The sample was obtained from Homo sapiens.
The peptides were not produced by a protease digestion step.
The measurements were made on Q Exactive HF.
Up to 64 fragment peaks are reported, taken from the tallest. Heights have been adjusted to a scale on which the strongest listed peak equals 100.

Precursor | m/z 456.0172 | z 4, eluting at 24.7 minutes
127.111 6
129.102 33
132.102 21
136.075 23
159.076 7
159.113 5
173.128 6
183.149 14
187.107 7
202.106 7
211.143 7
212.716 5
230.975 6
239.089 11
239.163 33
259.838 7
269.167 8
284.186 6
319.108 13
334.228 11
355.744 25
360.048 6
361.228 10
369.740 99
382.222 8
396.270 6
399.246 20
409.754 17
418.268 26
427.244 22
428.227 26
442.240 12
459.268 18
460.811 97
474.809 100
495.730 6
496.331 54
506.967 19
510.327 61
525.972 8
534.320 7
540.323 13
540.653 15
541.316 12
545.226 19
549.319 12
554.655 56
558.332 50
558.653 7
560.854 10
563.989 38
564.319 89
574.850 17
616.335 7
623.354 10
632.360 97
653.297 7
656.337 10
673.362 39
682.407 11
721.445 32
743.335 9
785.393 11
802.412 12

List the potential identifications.
LRQRLAPLAEDVRGNL
Conf.: high, 99%

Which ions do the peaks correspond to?
474.809 is b8²⁺, 369.740 is b6²⁺, 632.360 is b11²⁺, 510.327 is b9²⁺, 558.332 is y5, 673.362 is y6, 563.989 is b15³⁺, 721.445 is b6-NH3, 418.268 is b7²⁺, 428.227 is DVRG internal, 427.244 is VRGN internal, 132.102 is y1, 506.967 is b13³⁺, 459.268 is y4, 574.850 is b10²⁺, 409.754 is b7-NH3²⁺, 183.149 is PL-CO internal, 802.412 is y7, 442.240 is y4-NH3, 541.316 is y5-NH3, 334.228 is b5²⁺, 361.228 is b6-NH3²⁺, 656.337 is y6-NH3, 623.354 is b11-H2O²⁺, 269.167 is b4-NH3²⁺, 525.972 is b14³⁺, 211.143 is PL internal

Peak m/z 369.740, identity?
m/z 369.740 is due to b6²⁺, that is, the first 6 residues (LRQRLA), charge 2+.

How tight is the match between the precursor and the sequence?
Error +0.9 ppm vs. calculated m/z 456.0168.